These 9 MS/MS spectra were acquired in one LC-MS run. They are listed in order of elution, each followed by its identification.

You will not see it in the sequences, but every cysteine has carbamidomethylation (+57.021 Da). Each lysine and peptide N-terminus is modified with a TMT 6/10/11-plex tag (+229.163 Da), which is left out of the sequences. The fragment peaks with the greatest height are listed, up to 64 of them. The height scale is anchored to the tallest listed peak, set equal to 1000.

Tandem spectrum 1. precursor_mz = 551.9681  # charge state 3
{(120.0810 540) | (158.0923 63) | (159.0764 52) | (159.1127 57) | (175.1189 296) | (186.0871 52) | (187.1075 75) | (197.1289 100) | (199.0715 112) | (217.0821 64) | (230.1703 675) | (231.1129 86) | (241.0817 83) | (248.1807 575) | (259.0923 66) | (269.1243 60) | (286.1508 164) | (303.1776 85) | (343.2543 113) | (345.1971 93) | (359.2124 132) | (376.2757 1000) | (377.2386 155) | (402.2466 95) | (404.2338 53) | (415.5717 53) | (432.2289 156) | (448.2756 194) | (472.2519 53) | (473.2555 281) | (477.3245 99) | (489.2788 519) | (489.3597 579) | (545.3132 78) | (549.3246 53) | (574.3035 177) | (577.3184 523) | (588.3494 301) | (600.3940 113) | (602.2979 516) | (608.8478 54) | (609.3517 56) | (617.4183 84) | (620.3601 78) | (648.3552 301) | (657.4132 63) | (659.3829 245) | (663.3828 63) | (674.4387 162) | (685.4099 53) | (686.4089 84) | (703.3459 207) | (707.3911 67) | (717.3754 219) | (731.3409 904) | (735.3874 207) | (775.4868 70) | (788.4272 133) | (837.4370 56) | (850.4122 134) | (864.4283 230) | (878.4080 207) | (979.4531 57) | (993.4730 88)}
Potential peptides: {"ENEEFTGQLK selected as M+1": "99%"}
Peak annotations: 376.28 y1 +K; 489.36 y2 +L; 617.42 y3 +Q; 674.44 y4 +G; 775.49 y5 +T; 359.21 b1 +E; 473.26 b2 +N; 602.30 b3 +E; 731.34 b4 +E; 878.41 b5 +F; 979.45 b6 +T; 600.39 y3-NH3; 657.41 y4-NH3; 574.30 a3; 703.35 a4; 850.41 a5; 120.08 imm F; 230.17 whole tag

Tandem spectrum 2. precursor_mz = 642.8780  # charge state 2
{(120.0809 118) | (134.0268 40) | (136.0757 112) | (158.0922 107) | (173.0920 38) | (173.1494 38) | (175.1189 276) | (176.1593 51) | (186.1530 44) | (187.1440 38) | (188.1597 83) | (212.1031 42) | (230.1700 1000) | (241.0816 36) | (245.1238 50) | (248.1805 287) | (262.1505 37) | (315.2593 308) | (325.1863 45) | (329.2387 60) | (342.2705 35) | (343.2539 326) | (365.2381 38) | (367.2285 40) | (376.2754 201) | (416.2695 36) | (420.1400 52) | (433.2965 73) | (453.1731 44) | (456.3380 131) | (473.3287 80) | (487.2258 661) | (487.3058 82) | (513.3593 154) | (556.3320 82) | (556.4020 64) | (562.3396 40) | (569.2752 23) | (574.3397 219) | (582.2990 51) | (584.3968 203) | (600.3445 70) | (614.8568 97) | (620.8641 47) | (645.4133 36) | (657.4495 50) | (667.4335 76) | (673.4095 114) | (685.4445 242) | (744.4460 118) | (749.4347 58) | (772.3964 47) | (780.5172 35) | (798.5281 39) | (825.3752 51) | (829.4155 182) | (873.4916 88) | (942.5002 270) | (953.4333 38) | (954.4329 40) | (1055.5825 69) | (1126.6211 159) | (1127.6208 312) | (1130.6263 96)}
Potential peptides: {"ILGATIE[Dehydrated]NSR": "85%"}
Peak annotations: 175.12 y1 +R; 262.15 y2 +S; 487.23 y4 +E[Dehydrated]N; 772.40 y7 +ATI; 829.42 y8 +G; 942.50 y9 +L; 343.25 b1 +I; 456.34 b2 +L; 513.36 b3 +G; 584.40 b4 +A; 685.44 b5 +T; 798.53 b6 +I; 158.09 y1-NH3; 245.12 y2-NH3; 582.30 y5-H2O; 667.43 b5-H2O; 780.52 b6-H2O; 315.26 a1; 556.40 a4; 657.45 a5; 173.09 internal AT; 230.17 whole tag

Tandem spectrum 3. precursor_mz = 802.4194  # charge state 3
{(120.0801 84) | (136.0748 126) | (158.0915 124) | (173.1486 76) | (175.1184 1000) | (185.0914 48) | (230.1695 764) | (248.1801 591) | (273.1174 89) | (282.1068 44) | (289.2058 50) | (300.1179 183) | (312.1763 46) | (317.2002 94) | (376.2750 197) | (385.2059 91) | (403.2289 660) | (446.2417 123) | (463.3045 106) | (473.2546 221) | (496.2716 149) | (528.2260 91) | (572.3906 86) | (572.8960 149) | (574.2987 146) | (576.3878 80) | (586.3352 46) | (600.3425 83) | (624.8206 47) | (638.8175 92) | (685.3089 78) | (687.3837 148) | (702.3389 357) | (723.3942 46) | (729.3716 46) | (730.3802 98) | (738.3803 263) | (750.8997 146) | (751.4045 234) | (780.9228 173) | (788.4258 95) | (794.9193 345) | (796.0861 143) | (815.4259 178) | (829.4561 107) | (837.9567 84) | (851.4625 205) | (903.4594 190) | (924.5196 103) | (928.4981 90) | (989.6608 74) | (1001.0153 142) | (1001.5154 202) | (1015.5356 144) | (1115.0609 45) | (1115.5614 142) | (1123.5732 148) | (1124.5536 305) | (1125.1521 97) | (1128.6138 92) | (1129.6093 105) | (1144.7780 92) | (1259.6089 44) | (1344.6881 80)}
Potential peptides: {"SEQLTDRSEISLLPSDIDR selected as M+2": "90%"}
Peak annotations: 175.12 y1 +R; 403.23 y3 +ID; 702.34 y6 +PSD; 815.43 y7 +L; 928.50 y8 +L; 1015.54 y9 +S; 1128.61 y10 +I; 1344.69 y12 +SE; 750.90 y13²⁺ +R; 317.20 b1 +S; 446.24 b2 +E; 574.30 b3 +Q; 687.38 b4 +L; 788.43 b5 +T; 903.46 b6 +D; 738.38 b11²⁺; 794.92 b12²⁺ +L; 851.46 b13²⁺ +L; 1001.02 b16²⁺ +PSD; 1115.06 b18²⁺ +ID; 158.09 y1-NH3; 273.12 y2-NH3; 685.31 y6-NH3; 729.37 b11-H2O²⁺; 289.21 a1; 796.09 p-NH3³⁺; 185.09 internal PS; 282.11 internal PSD-H2O; 300.12 internal PSD; 528.23 internal PSDID; 230.17 whole tag; 751.40 y13²⁺+i; 1001.52 b16²⁺+i; 1115.56 b18²⁺+i; 1129.61 y10+i

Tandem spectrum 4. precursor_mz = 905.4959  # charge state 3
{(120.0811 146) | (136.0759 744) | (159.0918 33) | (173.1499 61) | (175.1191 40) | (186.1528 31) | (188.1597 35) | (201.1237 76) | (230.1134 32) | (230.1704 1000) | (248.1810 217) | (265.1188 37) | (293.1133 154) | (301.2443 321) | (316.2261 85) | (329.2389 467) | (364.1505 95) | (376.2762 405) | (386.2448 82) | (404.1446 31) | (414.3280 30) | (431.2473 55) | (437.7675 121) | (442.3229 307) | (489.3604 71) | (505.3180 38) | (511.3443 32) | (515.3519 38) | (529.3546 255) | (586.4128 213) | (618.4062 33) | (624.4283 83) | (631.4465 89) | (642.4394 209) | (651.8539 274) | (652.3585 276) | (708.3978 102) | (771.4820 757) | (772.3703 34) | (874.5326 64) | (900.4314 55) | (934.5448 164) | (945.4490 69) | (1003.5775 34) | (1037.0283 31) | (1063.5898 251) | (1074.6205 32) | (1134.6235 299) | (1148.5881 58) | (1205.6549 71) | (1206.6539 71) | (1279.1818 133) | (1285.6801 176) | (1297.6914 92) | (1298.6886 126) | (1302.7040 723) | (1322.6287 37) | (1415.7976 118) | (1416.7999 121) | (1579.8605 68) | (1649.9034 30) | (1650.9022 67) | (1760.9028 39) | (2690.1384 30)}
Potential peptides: {"VISLEYEAYLPMAENEVRK selected as M+2": "99%"}
Peak annotations: 376.28 y1 +K; 631.45 y3 +VR; 316.23 y3²⁺; 874.53 y5 +NE; 437.77 y5²⁺; 1003.58 y6 +E; 1074.62 y7 +A; 1205.65 y8 +M; 1302.70 y9 +P; 651.85 y9²⁺; 1415.80 y10 +L; 708.40 y10²⁺; 1649.90 y12 +AY; 329.24 b1 +V; 442.32 b2 +I; 529.35 b3 +S; 642.44 b4 +L; 771.48 b5 +E; 934.54 b6 +Y; 1063.59 b7 +E; 1134.62 b8 +A; 1297.69 b9 +Y; 515.35 y2-NH3; 1285.68 y9-NH3; 511.34 b3-H2O; 624.43 b4-H2O; 301.24 a1; 414.33 a2; 201.12 internal IS; 265.12 internal EY-CO; 293.11 internal EY; 364.15 internal YEA; 136.08 imm Y; 230.17 whole tag; 652.36 y9²⁺+i; 1206.65 y8+i; 1298.69 b9+i; 1416.80 y10+i; 1650.90 y12+i

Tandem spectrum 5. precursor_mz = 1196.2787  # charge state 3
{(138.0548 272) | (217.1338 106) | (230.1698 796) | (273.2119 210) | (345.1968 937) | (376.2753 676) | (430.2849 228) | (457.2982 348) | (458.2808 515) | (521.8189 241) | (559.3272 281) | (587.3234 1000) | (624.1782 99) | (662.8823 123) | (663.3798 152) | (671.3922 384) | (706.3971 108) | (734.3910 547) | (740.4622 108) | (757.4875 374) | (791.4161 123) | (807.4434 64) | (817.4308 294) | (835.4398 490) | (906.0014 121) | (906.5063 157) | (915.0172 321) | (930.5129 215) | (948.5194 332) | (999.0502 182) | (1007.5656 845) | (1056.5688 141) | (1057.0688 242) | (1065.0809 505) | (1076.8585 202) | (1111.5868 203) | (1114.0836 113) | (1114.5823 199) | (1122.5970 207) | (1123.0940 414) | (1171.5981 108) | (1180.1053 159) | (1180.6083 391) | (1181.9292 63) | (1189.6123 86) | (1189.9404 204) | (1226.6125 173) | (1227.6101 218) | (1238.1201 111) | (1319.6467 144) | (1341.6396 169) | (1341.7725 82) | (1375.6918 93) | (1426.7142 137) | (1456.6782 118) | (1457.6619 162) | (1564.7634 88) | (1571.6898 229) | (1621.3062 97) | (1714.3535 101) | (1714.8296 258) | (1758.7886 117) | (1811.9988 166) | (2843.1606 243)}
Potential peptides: {"DLEFTIYDDDDVSPFLEGLEERPQRK selected as M+2": "99%"}
Peak annotations: 376.28 y1 +K; 757.49 y4 +PQR; 457.30 y5²⁺ +R; 521.82 y6²⁺ +E; 1341.77 y9 +GLE; 671.39 y9²⁺; 1007.57 y15²⁺; 1065.08 y16²⁺ +D; 1122.60 y17²⁺ +D; 1180.11 y18²⁺ +D; 1375.69 y21²⁺ +IYD; 345.20 b1 +D; 458.28 b2 +L; 587.32 b3 +E; 734.39 b4 +F; 835.44 b5 +T; 948.52 b6 +I; 1111.59 b7 +Y; 1226.61 b8 +D; 1341.64 b9 +D; 1456.68 b10 +D; 1571.69 b11 +D; 740.46 y4-NH3; 662.88 y9-NH3²⁺; 906.00 y13-NH3²⁺; 999.05 y15-NH3²⁺; 1056.57 y16-NH3²⁺; 1114.08 y17-NH3²⁺; 1171.60 y18-NH3²⁺; 817.43 b5-H2O; 930.51 b6-H2O; 430.28 a2; 559.33 a3; 706.40 a4; 807.44 a5; 1189.61 p-H2O³⁺; 1189.94 p-NH3³⁺; 230.17 whole tag; 663.38 y9-NH3²⁺+i; 906.51 y13-NH3²⁺+i; 1057.07 y16-NH3²⁺+i; 1114.58 y17-NH3²⁺+i; 1123.09 y17²⁺+i; 1180.61 y18²⁺+i; 1227.61 b8+i

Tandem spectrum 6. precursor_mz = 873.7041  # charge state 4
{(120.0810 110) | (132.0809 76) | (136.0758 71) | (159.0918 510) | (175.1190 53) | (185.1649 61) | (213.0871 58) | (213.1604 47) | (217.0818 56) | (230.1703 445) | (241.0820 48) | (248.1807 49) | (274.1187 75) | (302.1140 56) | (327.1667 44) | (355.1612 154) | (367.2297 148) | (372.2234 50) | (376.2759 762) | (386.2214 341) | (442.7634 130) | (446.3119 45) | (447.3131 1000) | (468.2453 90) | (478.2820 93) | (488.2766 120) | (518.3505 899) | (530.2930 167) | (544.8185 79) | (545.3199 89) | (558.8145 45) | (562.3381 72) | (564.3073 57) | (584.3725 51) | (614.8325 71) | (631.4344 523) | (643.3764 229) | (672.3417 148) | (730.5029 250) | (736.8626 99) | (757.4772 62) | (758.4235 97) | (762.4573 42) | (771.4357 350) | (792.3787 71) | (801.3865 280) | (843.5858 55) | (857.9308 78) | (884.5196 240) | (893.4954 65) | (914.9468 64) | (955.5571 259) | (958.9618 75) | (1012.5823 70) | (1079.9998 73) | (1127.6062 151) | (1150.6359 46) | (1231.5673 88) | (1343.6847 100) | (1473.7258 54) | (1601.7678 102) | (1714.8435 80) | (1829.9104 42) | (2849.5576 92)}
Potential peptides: {"HYLQLAGDTDEELNSCTAVDWLVLAAK selected as M+1": "99%"}
Peak annotations: 376.28 y1 +K; 447.31 y2 +A; 518.35 y3 +A; 631.43 y4 +L; 730.50 y5 +V; 843.59 y6 +L; 367.23 b1 +H; 530.29 b2 +Y; 643.38 b3 +L; 771.44 b4 +Q; 386.22 b4²⁺; 884.52 b5 +L; 442.76 b5²⁺; 955.56 b6 +A; 478.28 b6²⁺; 1012.58 b7 +G; 1127.61 b8 +D; 564.31 b8²⁺; 614.83 b9²⁺ +T; 1343.68 b10 +D; 672.34 b10²⁺; 736.86 b11²⁺ +E; 1601.77 b12 +E; 801.39 b12²⁺; 1714.84 b13 +L; 857.93 b13²⁺; 914.95 b14²⁺ +N; 1231.57 b20²⁺; 792.38 b12-H2O²⁺; 1080.00 b17-H2O²⁺; 185.16 internal LV-CO; 213.16 internal LV; 217.08 internal DT; 274.12 internal DW-CO; 302.11 internal DW; 136.08 imm Y; 159.09 imm W; 230.17 whole tag

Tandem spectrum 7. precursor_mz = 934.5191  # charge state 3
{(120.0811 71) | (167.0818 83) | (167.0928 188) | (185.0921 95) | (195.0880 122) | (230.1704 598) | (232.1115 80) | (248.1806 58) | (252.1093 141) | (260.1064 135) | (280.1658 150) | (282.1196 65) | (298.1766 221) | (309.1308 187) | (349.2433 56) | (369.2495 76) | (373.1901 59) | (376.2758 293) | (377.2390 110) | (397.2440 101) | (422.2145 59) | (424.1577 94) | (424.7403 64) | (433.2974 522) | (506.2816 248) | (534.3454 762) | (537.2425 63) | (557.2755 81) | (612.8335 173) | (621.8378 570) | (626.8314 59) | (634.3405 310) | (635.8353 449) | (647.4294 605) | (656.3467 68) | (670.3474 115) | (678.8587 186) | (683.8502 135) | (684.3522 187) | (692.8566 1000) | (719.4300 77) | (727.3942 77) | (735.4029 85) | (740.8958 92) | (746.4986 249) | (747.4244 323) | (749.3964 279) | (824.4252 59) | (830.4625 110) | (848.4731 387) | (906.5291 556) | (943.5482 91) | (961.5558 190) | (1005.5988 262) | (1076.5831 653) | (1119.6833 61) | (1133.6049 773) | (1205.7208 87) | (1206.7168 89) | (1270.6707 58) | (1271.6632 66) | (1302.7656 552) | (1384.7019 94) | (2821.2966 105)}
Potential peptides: {"FEQLTLDGHNLPSLVCVITGK selected as M+2": "99%"}
Peak annotations: 376.28 y1 +K; 433.30 y2 +G; 534.35 y3 +T; 647.43 y4 +I; 746.50 y5 +V; 906.53 y6 +C; 1005.60 y7 +V; 1205.72 y9 +SL; 1302.77 y10 +P; 377.24 b1 +F; 506.28 b2 +E; 634.34 b3 +Q; 747.42 b4 +L; 848.47 b5 +T; 961.56 b6 +L; 1076.58 b7 +D; 1133.60 b8 +G; 1270.67 b9 +H; 635.84 b9²⁺; 1384.70 b10 +N; 692.86 b10²⁺; 749.40 b11²⁺ +L; 830.46 b5-H2O; 943.55 b6-H2O; 626.83 b9-H2O²⁺; 683.85 b10-H2O²⁺; 349.24 a1; 719.43 a4; 167.08 internal PS-H2O; 167.09 internal GH-CO; 185.09 internal PS; 195.09 internal GH; 232.11 internal VC-CO; 252.11 internal HN; 260.11 internal VC; 280.17 internal LPS-H2O; 298.18 internal LPS; 309.13 internal GHN; 373.19 internal LVC; 397.24 internal PSLV; 422.21 internal GHNL; 424.16 internal DGHN; 557.28 internal PSLVC; 656.35 internal PSLVCV; 120.08 imm F; 230.17 whole tag; 684.35 b10-H2O²⁺+i; 1206.72 y9+i; 1271.66 b9+i

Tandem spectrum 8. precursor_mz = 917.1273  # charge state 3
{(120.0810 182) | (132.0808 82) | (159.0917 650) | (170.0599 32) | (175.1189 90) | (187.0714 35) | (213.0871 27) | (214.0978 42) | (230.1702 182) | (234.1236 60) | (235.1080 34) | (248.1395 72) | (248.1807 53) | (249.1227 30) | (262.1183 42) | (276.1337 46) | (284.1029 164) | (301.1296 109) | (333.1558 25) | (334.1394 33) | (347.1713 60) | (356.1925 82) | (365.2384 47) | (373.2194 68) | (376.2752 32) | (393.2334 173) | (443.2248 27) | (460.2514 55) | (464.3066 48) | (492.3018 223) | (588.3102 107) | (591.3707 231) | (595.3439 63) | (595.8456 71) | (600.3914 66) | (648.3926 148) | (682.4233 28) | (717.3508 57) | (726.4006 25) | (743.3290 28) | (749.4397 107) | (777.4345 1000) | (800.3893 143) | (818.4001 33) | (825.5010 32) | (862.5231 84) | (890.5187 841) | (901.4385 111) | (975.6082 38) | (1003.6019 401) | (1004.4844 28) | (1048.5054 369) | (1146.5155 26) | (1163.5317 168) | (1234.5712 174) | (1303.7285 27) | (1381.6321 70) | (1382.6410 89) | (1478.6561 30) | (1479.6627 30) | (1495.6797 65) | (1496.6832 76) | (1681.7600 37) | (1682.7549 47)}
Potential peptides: {"YVVGELIWNFADFM[Oxidation]TEQSPTR selected as M+1": "99%"}
Peak annotations: 175.12 y1 +R; 373.22 y3 +PT; 460.25 y4 +S; 588.31 y5 +Q; 717.35 y6 +E; 818.40 y7 +T; 393.23 b1 +Y; 492.30 b2 +V; 591.37 b3 +V; 648.39 b4 +G; 777.43 b5 +E; 890.52 b6 +L; 1003.60 b7 +I; 1303.73 b9 +WN; 356.19 y3-NH3; 443.22 y4-NH3; 800.39 y7-H2O; 901.44 y8-CH4SO; 1048.51 y9-CH4SO; 1163.53 y10-CH4SO; 1234.57 y11-CH4SO; 1381.63 y12-CH4SO; 1495.68 y13-CH4SO; 1681.76 y14-CH4SO; 365.24 a1; 464.31 a2; 749.44 a5; 862.52 a6; 975.61 a7; 187.07 internal GE; 234.12 internal NF-CO; 262.12 internal NF; 301.13 internal WN; 333.16 internal NFA; 334.14 internal FAD; 120.08 imm F; 159.09 imm W; 230.17 whole tag; 1382.64 y12-CH4SO+i; 1496.68 y13-CH4SO+i; 1682.75 y14-CH4SO+i

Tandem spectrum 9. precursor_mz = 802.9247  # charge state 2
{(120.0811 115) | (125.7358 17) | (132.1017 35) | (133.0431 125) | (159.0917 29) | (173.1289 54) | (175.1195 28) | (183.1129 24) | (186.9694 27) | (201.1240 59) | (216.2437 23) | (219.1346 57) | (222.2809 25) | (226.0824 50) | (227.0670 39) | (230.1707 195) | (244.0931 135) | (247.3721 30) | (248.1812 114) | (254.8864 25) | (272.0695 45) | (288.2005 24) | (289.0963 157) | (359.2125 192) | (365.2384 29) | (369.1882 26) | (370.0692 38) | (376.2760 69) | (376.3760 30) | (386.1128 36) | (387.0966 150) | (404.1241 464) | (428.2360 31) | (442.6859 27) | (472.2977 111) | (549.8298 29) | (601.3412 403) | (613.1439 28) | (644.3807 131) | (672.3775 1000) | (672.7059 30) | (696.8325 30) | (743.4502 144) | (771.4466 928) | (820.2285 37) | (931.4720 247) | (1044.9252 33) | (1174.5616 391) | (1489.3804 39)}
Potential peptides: {"ELEAVCQDVLSL": "99%"}
Peak annotations: 132.10 y1 +L; 219.13 y2 +S; 359.21 b1 +E; 472.30 b2 +L; 601.34 b3 +E; 672.38 b4 +A; 771.45 b5 +V; 931.47 b6 +C; 1174.56 b8 +QD; 201.12 y2-H2O; 644.38 a4; 743.45 a5; 244.09 internal QD; 289.10 internal CQ; 404.12 internal CQD; 133.04 imm C(cam); 230.17 whole tag

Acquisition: The sample derives from Homo sapiens. Experimental condition: material: lung tissue; clinical group: never-smoker lung adenocarcinoma without EGFR or ALK alteration; extract: tryptic peptides, high-pH reversed-phase fraction, global proteome; fraction: 21. Proteins were digested with trypsin. Spectra were recorded on Q Exactive using HCD fragmentation.